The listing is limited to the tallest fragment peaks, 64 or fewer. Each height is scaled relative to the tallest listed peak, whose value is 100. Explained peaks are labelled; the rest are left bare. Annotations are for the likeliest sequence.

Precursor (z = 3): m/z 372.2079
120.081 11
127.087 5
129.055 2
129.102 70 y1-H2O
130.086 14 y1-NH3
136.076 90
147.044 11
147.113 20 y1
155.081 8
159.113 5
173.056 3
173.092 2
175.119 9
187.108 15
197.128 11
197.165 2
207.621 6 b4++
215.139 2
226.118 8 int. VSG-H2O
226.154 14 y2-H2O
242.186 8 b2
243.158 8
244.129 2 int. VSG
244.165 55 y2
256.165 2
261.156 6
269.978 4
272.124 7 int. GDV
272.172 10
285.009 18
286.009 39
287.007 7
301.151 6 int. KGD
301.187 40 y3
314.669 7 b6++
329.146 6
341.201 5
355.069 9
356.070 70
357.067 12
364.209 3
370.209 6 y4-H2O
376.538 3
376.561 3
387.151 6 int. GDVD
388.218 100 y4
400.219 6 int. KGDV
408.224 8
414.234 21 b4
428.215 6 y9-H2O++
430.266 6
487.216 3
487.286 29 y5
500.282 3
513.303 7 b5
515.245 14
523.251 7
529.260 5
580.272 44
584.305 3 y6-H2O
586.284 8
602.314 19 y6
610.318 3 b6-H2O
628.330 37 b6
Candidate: LKGDVDVSGPK
P(correct): 99%
Next best: none in contention
Mods: none; Formula: C48H83N13O17; Share of listed intensity explained: 51%; Backbone bonds with an ion: 8 of 10; Protein's organism: Homo sapiens; Measured neutral mass: 1113.602 Da; Residues whose order the peaks leave open: L1-K2, G3-D4

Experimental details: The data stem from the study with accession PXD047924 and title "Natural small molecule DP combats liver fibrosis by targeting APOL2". This one is from Homo sapiens. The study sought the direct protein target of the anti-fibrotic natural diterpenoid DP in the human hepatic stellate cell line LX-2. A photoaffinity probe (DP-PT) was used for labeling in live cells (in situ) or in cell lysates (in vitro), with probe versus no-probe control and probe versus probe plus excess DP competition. Enzyme: trypsin. Fragmentation: HCD; instrument: Q Exactive.